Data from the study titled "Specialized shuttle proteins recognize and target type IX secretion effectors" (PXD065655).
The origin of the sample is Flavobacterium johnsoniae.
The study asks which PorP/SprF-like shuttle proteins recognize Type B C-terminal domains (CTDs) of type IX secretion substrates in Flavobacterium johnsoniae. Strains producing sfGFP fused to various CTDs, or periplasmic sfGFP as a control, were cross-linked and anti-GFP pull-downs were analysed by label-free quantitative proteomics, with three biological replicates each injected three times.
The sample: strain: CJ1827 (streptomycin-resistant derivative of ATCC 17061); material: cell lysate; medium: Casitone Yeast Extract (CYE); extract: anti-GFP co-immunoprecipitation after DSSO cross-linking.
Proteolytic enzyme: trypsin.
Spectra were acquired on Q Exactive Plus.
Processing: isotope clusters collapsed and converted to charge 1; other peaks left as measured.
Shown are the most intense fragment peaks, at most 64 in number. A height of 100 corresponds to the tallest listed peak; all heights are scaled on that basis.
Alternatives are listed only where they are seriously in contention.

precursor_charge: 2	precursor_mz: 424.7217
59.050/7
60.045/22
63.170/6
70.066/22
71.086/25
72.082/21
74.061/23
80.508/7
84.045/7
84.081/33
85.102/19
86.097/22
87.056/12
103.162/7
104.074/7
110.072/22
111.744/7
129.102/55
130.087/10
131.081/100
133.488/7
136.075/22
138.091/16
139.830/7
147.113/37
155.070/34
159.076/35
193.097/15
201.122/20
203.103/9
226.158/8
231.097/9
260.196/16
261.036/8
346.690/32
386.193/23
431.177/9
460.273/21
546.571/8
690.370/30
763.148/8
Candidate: SATEAEIK, probability 90%
Modified residues: none
Monoisotopic mass: 847.4287 Da
Precursor error: +0.2 ppm
Explained intensity: 52%
Bond coverage: 4 of 7
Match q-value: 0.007
Residues whose order the peaks leave open: S1-A2, T3-E4, A5-E6
Ions assigned:
m/z 60.045: a1
m/z 74.061: immonium T
m/z 84.045: immonium E-H2O
m/z 84.081: immonium K-NH3
m/z 86.097: immonium L/I
m/z 129.102: y1-H2O
m/z 130.087: y1-NH3
m/z 131.081: a2
m/z 147.113: y1
m/z 159.076: b2
m/z 260.196: y2
m/z 431.177: TEAE internal
m/z 460.273: y4
m/z 690.370: y6